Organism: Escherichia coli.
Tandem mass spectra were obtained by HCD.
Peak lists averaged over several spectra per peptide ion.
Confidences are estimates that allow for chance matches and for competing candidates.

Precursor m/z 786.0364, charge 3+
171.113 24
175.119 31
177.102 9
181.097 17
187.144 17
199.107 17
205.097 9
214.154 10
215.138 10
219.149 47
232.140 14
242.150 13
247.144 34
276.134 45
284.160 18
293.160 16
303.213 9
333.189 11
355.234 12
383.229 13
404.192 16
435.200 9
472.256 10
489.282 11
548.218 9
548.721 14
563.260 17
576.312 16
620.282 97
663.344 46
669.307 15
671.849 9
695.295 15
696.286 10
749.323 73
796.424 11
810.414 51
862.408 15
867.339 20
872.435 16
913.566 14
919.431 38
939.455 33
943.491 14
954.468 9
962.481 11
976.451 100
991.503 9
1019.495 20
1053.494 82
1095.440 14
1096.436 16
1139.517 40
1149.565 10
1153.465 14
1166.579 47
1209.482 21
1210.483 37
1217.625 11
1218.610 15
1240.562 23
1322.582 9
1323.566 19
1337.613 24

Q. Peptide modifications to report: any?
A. Affirmative: acetylation on C3.

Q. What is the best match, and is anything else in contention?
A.
- TLC[Acetyl]VVQEGFPTYGGLEGGAMER [99%]

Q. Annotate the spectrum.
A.
* 175.119 = y1
* 435.200 = y3
* 563.260 = y5
* 620.282 = y6
* 749.323 = y7
* 862.408 = y8
* 919.431 = y9
* 976.451 = y10
* 1139.517 = y11
* 1240.562 = y12
* 1337.613 = y13
* 669.307 = y13^2
* 215.138 = b2
* 1019.495 = b9
* 187.144 = a2
* 991.503 = a9